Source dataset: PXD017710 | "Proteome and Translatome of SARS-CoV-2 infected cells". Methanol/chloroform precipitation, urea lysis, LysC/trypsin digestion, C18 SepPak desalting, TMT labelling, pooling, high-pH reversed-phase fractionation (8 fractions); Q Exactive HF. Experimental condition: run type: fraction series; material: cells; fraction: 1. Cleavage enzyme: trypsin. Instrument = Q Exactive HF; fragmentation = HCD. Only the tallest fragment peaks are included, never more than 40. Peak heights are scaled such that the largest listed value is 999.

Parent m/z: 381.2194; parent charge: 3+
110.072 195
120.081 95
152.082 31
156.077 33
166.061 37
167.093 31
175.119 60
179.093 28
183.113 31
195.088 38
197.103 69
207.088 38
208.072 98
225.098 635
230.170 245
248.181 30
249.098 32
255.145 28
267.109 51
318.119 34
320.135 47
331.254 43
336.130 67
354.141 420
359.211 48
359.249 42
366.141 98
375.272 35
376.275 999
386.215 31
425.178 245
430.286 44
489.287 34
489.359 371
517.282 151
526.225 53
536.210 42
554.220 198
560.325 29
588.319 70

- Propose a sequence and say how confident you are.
  * SHEAEVLK[+229.1629] (confidence 99%)

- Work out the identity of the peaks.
  H immonium: 110.07
a2: 197.10
b2-H2O: 207.09
b2: 225.10
tag ion: 230.17
internal-HE-H2O: 249.10
internal-HE: 267.11
b3-H2O: 336.13
b3: 354.14
y1-NH3: 359.25
y1: 376.28
b4: 425.18
y2: 489.36
a5: 526.23
b5-H2O: 536.21
b5: 554.22

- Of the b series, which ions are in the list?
  b2, b3, b4 and b5.